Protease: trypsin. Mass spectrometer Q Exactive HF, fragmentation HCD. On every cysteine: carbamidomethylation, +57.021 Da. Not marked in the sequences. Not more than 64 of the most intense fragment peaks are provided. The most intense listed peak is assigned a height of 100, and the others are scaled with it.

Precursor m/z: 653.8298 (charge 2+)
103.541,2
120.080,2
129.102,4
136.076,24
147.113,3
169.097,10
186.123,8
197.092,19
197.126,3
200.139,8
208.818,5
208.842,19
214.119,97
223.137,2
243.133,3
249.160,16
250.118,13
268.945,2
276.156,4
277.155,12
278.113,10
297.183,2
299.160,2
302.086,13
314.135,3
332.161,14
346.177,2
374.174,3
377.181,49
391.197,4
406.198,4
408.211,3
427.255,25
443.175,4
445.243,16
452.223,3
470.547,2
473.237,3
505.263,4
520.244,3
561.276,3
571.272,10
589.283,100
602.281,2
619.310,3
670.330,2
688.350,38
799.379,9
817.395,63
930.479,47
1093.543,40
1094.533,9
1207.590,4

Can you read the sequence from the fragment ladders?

The neutral mass calculated from the precursor m/z 653.8298 and charge 2+ is 1305.645 Da.

y-ion ladder, read starting at the C-terminus, from H2O plus a proton (19.018):
y1 147.113: +128.095 = K
y2 276.156: +129.043 = E
y ion 589.283: +313.127 = an open gap
y ion 688.350: +99.067 = V
y ion 817.395: +129.045 = E
y ion 930.479: +113.084 = L/I
y ion 1093.543: +163.064 = Y
y ion 1207.590: +114.047 = N
Beyond the last y ion, up to the whole peptide (MH+): 99.06 = V

b ions, from the N-terminus, starting at a proton (1.007):
b2 214.119: +213.112 = maybe G + R, or N + V; order not shown
b3 377.181: +163.062 = Y
b5 619.310: +242.129 = maybe E + L/I, or K + N; order not shown

These singly charged ions give only part of the sequence: VNYLEV<313.127>EK. L stands for leucine or isoleucine, which have the same mass.

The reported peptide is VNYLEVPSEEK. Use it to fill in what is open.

Gap 313.127 -> PSE (313.127)
Peptide mass: 1305.645 Da (calculated).

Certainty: 99%
Fragment ions:
- y5+, 589.28
- b2+, 214.12
- y7+, 817.40
- b3+, 377.18
- y8+, 930.48
- y9+, 1093.54
- y6+, 688.35
- imm Y, 136.08
- b2-NH3+, 197.09
- int. YL-CO, 249.16
- int. NY-CO, 250.12
- int. YL, 277.16
- y5-H2O+, 571.27
- int. NY, 278.11
- y7-H2O+, 799.38
- a2+, 186.12
- y2+, 276.16
- int. NYL, 391.20
- y1-H2O+, 129.10
- int. PSEE, 443.18
- int. YLE, 406.20
- y10+, 1207.59
- int. YLEV, 505.26
- int. PSE, 314.14
- int. NYLE, 520.24
- y1+, 147.11
- b4-NH3+, 473.24
- b5+, 619.31
- int. LE, 243.13
- b5-NH3+, 602.28